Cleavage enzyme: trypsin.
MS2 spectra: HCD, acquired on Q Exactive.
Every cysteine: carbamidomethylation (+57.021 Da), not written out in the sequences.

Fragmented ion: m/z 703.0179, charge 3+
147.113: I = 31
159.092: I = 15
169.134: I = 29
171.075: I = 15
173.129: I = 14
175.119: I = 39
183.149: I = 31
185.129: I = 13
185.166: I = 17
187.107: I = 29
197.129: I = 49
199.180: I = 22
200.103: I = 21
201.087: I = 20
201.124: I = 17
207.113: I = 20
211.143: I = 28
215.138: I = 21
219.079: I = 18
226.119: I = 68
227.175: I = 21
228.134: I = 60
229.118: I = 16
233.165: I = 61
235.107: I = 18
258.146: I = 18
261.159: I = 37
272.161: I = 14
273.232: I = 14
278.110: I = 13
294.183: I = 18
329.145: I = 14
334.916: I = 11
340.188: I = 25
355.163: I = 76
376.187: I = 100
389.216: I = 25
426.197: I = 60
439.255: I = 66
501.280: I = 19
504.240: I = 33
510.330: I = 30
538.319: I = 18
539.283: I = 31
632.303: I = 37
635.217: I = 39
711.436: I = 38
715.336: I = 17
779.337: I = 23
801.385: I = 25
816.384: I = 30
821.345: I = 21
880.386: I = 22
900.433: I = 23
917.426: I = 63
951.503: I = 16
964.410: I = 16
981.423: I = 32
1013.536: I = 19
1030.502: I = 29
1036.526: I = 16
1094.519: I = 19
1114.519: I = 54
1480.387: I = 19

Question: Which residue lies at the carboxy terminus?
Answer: K (lysine).

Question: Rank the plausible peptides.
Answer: FLDVPQEALITTM[Oxidation]QDNQK
Conf.: 99%

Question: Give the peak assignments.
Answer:
y1	147.113
y3	389.216
y4	504.240
y5	632.303
y6	779.337
y7	880.386
y8	981.423
y9	1094.519
b2	261.159
b3	376.187
b8	900.433
b9	1013.536
y2-17	258.146
y6-64	715.336
y7-64	816.384
y8-17	964.410
a2	233.165
int. QEA	329.145
int. PQE	355.163
int. PQEA	426.197
int. PQEAL	539.283

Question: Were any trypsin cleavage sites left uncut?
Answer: Missed cleavages: none.

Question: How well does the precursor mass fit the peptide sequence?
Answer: Theoretical m/z 703.0174; mass error +0.7 ppm.

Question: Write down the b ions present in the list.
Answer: b2, b3, b8 and b9.